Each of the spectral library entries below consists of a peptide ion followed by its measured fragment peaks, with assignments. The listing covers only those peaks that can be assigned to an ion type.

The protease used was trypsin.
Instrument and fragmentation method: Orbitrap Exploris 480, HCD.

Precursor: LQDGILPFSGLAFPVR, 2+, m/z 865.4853
101.071 18 Imm-Q
175.119 23 y1
214.155 17 a2
225.123 39 b2-17
227.175 15 internal IL
242.150 152 b2
244.093 33 internal QD
258.145 24 internal SGL
284.196 29 internal GIL
286.139 163 internal DGI
301.113 28 internal QDG
357.176 62 b3
371.240 80 y3
386.203 24 a4
396.185 13 b4-18
397.171 89 b4-17
399.223 112 internal DGIL
414.198 115 b4
499.287 120 a5
509.270 24 b5-18
510.257 52 b5-17
518.308 39 y4
527.282 125 b5
545.805 17 y10(2+)
589.345 34 y5
602.348 16 y11(2+)
612.371 59 a6
622.353 13 b6-18
640.366 42 b6
702.425 11 y6
759.451 42 y7
846.486 51 y8
993.553 34 y9
1090.604 999 y10
1203.688 332 y11
1316.765 21 y12
1317.773 22 y12 13C
1373.796 48 y13
1488.821 132 y14
1489.824 139 y14 13C
P(correct): 0.99

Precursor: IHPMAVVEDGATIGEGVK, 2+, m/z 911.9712
110.071 108 Imm-H
129.102 25 y1-18
147.112 37 y1
201.106 55 internal PM-28
223.155 190 a2
229.099 72 internal PM
251.150 999 b2
300.138 116 internal PMA
303.199 31 y3
348.200 22 b3
399.206 143 internal PMAV
479.241 29 b4
489.265 80 y5
498.274 59 internal PMAVV
550.278 55 b5
602.340 34 y6
649.345 58 b6
703.394 44 y7
748.407 35 b7
786.899 131 y16(2+)
787.401 148 y16(2+) 13C
831.458 139 y9
846.415 34 y17-18(2+)
855.432 44 y17(2+)
855.928 53 y17(2+) 13C
877.458 18 b8
946.483 87 y10
992.478 29 b9
1075.527 147 y11
1174.591 218 y12
1273.660 121 y13
1334.670 16 b13
1344.695 123 y14
1475.732 46 y15
1554.762 23 y16-18
1572.791 835 y16
P(correct): 0.99

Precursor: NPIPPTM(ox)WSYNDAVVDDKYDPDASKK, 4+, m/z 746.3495
129.102 312 y1-18
136.076 524 Imm-Y
147.113 138 y1
159.092 989 Imm-W
212.103 281 b2
274.121 117 internal WS
301.113 117 internal NDA
308.160 392 b3-17
325.187 999 b3
433.277 221 y4
443.193 160 internal PPTM(ox)
583.786 121 y10(2+)
602.329 207 b6-18
629.273 114 internal PPTM(ox)W
641.302 178 y11(2+)
645.356 810 y6
690.835 366 y12(2+)
716.306 194 internal PPTM(ox)WS
740.368 340 y13(2+)
760.384 128 y7
767.375 586 b7
775.888 299 y14(2+)
833.400 319 y15(2+)
886.738 262 y23(3+)
890.424 648 y16(2+)
923.445 187 y8
953.455 143 b8
963.442 128 y17-17(2+)
971.954 639 y17(2+)
1006.962 109 y18-17(2+)
1015.472 421 y18(2+)
1022.471 139 b9-18
1040.486 184 b9
1108.504 352 y19(2+)
1166.573 112 y10
1264.567 173 y11-17
1281.592 192 y11
1380.662 198 y12
P(correct): 0.95